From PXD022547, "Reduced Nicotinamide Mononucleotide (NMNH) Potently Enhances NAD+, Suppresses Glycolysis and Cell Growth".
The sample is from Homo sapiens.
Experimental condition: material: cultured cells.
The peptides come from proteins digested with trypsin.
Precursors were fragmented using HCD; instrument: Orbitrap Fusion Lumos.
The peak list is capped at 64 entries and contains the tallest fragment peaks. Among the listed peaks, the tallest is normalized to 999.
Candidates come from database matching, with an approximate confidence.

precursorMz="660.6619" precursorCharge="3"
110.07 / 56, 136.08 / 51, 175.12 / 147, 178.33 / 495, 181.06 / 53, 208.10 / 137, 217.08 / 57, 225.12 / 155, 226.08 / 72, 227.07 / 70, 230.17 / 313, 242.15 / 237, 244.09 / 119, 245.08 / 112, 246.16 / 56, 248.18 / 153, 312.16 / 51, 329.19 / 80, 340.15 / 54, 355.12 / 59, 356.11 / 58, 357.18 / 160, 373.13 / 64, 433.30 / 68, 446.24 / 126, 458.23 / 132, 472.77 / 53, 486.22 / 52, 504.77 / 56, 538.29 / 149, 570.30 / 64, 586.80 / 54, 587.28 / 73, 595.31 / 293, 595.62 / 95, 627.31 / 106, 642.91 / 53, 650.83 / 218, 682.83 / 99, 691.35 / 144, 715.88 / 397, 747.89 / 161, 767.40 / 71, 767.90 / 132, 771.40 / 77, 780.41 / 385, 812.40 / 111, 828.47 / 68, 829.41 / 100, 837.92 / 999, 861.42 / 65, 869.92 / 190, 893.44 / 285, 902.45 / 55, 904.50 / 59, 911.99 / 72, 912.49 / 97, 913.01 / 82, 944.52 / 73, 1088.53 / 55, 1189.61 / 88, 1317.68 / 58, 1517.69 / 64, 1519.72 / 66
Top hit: LQDEIQNMK[TMT6plex]EEM[Oxidation]AR
Estimated probability: 95%
Not ruled out: LQDEIQNM[Oxidation]K[TMT6plex]EEMAR (5%)
The site of the modification is ambiguous.
PTMs: a TMT 6/10/11-plex tag on K9 and oxidation on M12
Explained intensity: 57%
Bonds covered: 9 of 13
Species: Homo sapiens
Measured neutral mass: 1978.964 Da
Peaks accounted for for the leading candidate: y1 175.12 | b2-NH3 225.12 | whole tag 230.17 | b2 242.15 | y2 246.16 | y3-CH4SO 329.19 | b3-NH3 340.15 | internal QDE-H2O 355.12 | b3 357.18 | internal QDE 373.13 | y4-CH4SO 458.23 | b4 486.22 | y6²⁺ 504.77 | y7-CH4SO²⁺ 538.29 | y7²⁺ 570.30 | y5-CH4SO 587.28 | y8-CH4SO²⁺ 595.31 | y8²⁺ 627.31 | y9-NH3²⁺ 682.83 | y9²⁺ 691.35 | y10-CH4SO²⁺ 715.88 | y10²⁺ 747.89 | y11-CH4SO²⁺ 780.41 | y11²⁺ 812.40 | y12-CH4SO²⁺ 837.92 | y12²⁺ 869.92 | y9-CH4SO 1317.68